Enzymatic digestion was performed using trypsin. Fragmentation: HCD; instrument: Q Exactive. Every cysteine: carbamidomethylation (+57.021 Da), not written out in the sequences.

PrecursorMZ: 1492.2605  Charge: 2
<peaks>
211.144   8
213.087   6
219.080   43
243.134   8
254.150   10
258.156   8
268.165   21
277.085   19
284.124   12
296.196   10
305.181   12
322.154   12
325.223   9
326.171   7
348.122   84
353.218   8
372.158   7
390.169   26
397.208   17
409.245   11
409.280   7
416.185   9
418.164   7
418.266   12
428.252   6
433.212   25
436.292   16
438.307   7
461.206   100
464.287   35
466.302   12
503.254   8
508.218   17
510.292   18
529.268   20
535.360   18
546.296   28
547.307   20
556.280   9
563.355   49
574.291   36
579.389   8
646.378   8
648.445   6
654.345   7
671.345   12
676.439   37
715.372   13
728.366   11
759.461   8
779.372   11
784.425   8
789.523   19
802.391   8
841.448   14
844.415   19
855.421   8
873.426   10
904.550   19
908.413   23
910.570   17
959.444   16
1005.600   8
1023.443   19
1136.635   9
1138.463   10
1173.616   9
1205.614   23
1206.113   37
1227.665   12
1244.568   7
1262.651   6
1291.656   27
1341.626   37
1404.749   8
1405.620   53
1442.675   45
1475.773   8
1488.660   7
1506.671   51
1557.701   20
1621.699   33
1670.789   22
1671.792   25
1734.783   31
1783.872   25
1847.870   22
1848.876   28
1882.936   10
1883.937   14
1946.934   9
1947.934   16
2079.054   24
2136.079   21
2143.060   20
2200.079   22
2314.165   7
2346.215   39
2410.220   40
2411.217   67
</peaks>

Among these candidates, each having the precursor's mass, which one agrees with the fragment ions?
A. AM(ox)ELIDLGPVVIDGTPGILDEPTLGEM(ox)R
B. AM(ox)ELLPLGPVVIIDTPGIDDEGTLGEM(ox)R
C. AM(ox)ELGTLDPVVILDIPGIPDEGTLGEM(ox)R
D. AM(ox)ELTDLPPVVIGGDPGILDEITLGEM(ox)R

B - AM(ox)ELLPLGPVVIIDTPGIDDEGTLGEM(ox)R.

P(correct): 0.99
Peak annotations: [(219.080, "b2"), (254.150, "int. GPV"), (258.156, "y2-64"), (268.165, "int. PLG"), (284.124, "b3-64"), (296.196, "int. PVV"), (322.154, "y2"), (348.122, "b3"), (353.218, "int. GPVV"), (372.158, "int. M(ox)EL-18"), (390.169, "int. M(ox)EL"), (397.208, "b4-64"), (409.280, "int. PVVI"), (433.212, "a4"), (461.206, "b4"), (464.287, "int. PLGPV"), (503.254, "int. M(ox)ELL"), (508.218, "y4"), (510.292, "b5-64"), (546.296, "a5"), (556.280, "b5-18"), (563.355, "int. PLGPVV"), (574.291, "b5"), (671.345, "b6"), (715.372, "y7-64"), (779.372, "y7"), (784.425, "b7"), (841.448, "b8"), (844.415, "y8-64"), (908.413, "y8"), (959.444, "y9-64"), (1023.443, "y9"), (1136.635, "b11"), (1138.463, "y10"), (1173.616, "y23-64(2+)"), (1205.614, "y23(2+)"), (1206.113, "y23(2+) 13C"), (1244.568, "y12-64"), (1341.626, "y13-64"), (1405.620, "y13"), (1442.675, "y14-64"), (1488.660, "y14-18"), (1506.671, "y14"), (1557.701, "y15-64"), (1621.699, "y15"), (1670.789, "y16-64"), (1671.792, "y16-64 13C"), (1734.783, "y16"), (1783.872, "y17-64"), (1847.870, "y17"), (1848.876, "y17 13C"), (1882.936, "y18-64"), (1883.937, "y18-64 13C"), (1946.934, "y18"), (1947.934, "y18 13C"), (2079.054, "y20-64"), (2136.079, "y21-64"), (2143.060, "y20"), (2200.079, "y21"), (2346.215, "y23-64"), (2410.220, "y23"), (2411.217, "y23 13C")]